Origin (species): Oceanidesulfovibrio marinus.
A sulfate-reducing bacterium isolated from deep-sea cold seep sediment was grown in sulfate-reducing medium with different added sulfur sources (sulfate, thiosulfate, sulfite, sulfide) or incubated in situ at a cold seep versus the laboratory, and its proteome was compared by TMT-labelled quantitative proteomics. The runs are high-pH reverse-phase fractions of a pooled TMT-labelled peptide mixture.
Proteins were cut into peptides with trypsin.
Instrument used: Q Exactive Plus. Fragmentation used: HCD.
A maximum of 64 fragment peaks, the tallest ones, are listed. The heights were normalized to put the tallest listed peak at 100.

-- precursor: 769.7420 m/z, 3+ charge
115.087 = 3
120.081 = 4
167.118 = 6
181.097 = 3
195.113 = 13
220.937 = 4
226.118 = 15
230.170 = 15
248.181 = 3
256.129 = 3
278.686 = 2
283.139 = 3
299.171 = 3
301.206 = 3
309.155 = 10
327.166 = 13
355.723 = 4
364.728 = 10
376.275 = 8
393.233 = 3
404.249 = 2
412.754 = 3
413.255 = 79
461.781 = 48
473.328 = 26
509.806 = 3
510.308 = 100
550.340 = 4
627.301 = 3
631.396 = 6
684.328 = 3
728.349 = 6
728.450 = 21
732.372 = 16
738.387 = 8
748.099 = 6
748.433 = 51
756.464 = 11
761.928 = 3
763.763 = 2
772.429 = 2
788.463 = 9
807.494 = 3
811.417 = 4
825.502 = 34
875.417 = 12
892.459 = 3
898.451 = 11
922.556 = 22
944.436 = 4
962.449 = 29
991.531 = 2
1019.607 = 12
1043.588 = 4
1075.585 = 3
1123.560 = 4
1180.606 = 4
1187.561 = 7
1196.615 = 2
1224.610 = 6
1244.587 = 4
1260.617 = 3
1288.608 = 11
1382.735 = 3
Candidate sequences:
1) [TMT6plex]-YSM[Oxidation]TFSPQTPPPPGTPK[TMT6plex] | 99%
Modified residues: a TMT 6/10/11-plex tag on the N-terminus, oxidation on M3 and a TMT 6/10/11-plex tag on K17
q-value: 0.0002
From protein: Glutamate synthase (DQK91_01375, A0A6P1ZLE9)
Residues: 79-95
Organism: Oceanidesulfovibrio marinus
Stretches of unproven order: S2-M3, P7-Q8, G14-T15
Peak identities: 376.275 y1; 473.328 y2; 631.396 y4; 728.450 y5; 364.728 y5 2+; 825.502 y6; 413.255 y6 2+; 922.556 y7; 461.781 y7 2+; 1019.607 y8; 510.308 y8 2+; 393.233 b1; 627.301 b3; 728.349 b4; 875.417 b5; 962.449 b6; 1187.561 b8; 1288.608 b9; 278.686 y3-H2O 2+; 355.723 y5-H2O 2+; 807.494 y6-H2O; 404.249 y6-H2O 2+; 811.417 b5-CH4SO; 898.451 b6-CH4SO; 944.436 b6-H2O; 1123.560 b8-CH4SO; 1224.610 b9-CH4SO; 1260.617 a9; 167.118 int(PP-CO); 195.113 int(PP); 226.118 int(PQ); 256.129 int(PGT); 309.155 int(PQT-H2O); 327.166 int(PQT); 120.081 Imm-F; 230.170 intact tag